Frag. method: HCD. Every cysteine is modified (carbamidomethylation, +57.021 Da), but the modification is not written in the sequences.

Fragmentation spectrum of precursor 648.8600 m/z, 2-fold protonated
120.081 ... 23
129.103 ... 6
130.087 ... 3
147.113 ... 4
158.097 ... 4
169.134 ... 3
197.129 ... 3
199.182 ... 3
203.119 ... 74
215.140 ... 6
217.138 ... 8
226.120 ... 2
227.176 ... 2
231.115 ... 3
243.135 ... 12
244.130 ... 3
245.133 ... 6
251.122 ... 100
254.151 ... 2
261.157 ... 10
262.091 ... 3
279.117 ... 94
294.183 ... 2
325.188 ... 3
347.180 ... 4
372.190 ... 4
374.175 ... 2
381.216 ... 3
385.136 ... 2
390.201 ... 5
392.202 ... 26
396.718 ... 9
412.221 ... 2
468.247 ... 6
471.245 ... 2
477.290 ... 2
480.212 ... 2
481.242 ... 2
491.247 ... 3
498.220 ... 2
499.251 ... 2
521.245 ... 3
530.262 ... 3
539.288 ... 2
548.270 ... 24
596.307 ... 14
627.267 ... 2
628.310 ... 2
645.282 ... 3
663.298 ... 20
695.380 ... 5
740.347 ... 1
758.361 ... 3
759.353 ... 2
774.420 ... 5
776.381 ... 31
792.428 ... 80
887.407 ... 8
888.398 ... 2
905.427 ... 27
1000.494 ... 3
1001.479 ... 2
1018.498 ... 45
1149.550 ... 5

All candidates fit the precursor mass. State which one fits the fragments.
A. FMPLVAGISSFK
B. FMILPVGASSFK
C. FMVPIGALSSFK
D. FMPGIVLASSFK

The answer is B, FMILPVGASSFK. Matched ions (b and y): 5 for A, 11 for B, 5 for C and 6 for D.

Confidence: 0.99
Identified fragments: {"251.122": "a2", "279.117": "b2", "792.428": "y8", "392.202": "b3", "120.081": "Imm-F", "596.307": "y6", "396.718": "y8 2+", "217.138": "MI-CO internal", "129.103": "y1-H2O", "468.247": "y4", "245.133": "MI internal", "774.420": "y8-H2O", "695.380": "y7", "147.113": "y1", "169.134": "PV-CO internal", "197.129": "PV internal", "381.216": "y3", "325.188": "PVGA internal", "199.182": "IL-CO internal", "130.087": "y1-NH3", "227.176": "IL internal", "539.288": "y5", "412.221": "PVGAS internal", "254.151": "PVG internal", "294.183": "y2", "499.251": "PVGASS internal"}
Likely co-fragmented peptide: FMIELDGTENK (2+, m/z 648.81): y2 261.157, y3 390.201, y4 491.247, b4 521.245, y5 548.270, y6 663.298, y7 776.381, y8 905.427, y10 1149.550